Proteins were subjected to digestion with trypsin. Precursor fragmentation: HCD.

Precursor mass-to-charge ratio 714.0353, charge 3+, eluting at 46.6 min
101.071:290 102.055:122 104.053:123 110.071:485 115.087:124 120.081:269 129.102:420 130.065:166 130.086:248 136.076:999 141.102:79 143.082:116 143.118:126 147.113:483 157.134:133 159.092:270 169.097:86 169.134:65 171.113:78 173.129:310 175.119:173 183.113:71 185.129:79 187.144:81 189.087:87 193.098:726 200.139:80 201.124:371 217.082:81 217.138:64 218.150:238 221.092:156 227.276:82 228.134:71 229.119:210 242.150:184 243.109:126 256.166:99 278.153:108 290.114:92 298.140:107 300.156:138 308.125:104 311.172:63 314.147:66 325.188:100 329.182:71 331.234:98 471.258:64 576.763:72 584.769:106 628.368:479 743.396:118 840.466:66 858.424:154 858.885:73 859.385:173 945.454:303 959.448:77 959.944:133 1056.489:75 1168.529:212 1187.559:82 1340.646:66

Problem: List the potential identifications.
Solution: AALQSLQAGLNQSDDPAEIAK
Match probability: 0.99

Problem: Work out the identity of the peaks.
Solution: 147.11 y1 | 218.15 y2 | 331.23 y3 | 628.37 y6 | 743.40 y7 | 858.42 y8 | 945.45 y9 | 1187.56 y11 | 143.08 b2 | 256.17 b3 | 471.26 b5 | 840.47 b9 | 129.10 y1-18 | 130.09 y1-17 | 200.14 y2-18 | 201.12 y2-17 | 1056.49 y10-17 | 1340.65 y13-17 | 115.09 a2 | 242.15 internal AGL | 298.14 internal PAE | 311.17 internal LQS-18 | 329.18 internal LQS | 101.07 imm(Q) | 102.06 imm(E)

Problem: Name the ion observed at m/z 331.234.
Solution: At m/z 331.234: y3, corresponding to the last 3 residues (IAK), charge 1+.